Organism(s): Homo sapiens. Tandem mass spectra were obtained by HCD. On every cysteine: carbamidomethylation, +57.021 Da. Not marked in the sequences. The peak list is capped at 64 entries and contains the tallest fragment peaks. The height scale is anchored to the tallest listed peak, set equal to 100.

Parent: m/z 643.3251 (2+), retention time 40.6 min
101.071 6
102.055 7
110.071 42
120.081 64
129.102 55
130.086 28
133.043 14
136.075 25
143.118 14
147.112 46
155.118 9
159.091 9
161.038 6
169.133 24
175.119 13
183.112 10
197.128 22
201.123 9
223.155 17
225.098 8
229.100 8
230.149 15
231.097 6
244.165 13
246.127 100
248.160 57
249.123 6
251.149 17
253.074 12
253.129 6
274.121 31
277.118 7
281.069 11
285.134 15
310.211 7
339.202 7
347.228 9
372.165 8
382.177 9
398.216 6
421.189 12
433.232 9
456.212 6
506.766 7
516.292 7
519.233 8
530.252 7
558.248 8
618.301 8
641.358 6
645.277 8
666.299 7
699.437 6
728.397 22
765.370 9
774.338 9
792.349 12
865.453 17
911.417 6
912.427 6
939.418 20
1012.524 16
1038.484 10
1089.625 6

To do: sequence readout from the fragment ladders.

At charge 2+, a precursor m/z of 643.3251 gives a neutral mass of 1284.636 Da.

With water plus a proton (19.018) as the starting point, the y ladder from the C-terminus reads:
y1 147.112: +128.094 = K
y2 248.160: +101.048 = T
y3 347.228: +99.068 = V
y5 641.358: +294.130 = perhaps F + F
y6 728.397: +87.039 = S
y7 865.453: +137.056 = H
y8 1012.524: +147.071 = F
The whole peptide (MH+) lies 273.12 above the last y ion, matching a gap (could be C(+57.02) + L/I, or S + W, in either order)

b series, N-terminal residue first, counted from a proton (1.007):
b2 274.121: +273.114 = a gap (could be C(+57.02) + L/I, or S + W, in either order)
b3 421.189: +147.068 = F
b4 558.248: +137.059 = H
b5 645.277: +87.029 = S
b6 792.349: +147.072 = F
b7 939.418: +147.069 = F
b8 1038.484: +99.066 = V
How far from the last b ion to MH+ minus water? 229.15 = a gap (could be K + T, in either order)

Sequence with mass gaps: {273.114}FHSFFVTK.

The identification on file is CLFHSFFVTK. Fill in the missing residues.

C[Carbamidomethyl]L weighs 273.115, for the gap of 273.114.
Total: 1284.633 Da calculated, 1284.636 Da from the precursor.

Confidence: confident
What each peak is: [(246.127, "a2"), (120.081, "imm F"), (248.160, "y2"), (129.102, "y1-H2O"), (147.112, "y1"), (110.071, "imm H"), (274.121, "b2"), (130.086, "y1-NH3"), (728.397, "y6"), (939.418, "b7"), (865.453, "y7"), (1012.524, "y8"), (285.134, "internal FH"), (230.149, "y2-H2O"), (133.043, "a1"), (792.349, "b6"), (421.189, "b3"), (183.112, "internal VT-H2O"), (1038.484, "b8"), (347.228, "y3"), (433.232, "y7^2"), (774.338, "b6-H2O"), (201.123, "internal VT"), (382.177, "internal SFF"), (519.233, "internal FHSF"), (372.165, "internal FHS"), (645.277, "b5"), (558.248, "b4"), (225.098, "internal HS"), (530.252, "a4"), (506.766, "y8^2"), (641.358, "y5"), (912.427, "a7 iso1"), (911.417, "a7"), (398.216, "internal LFH")]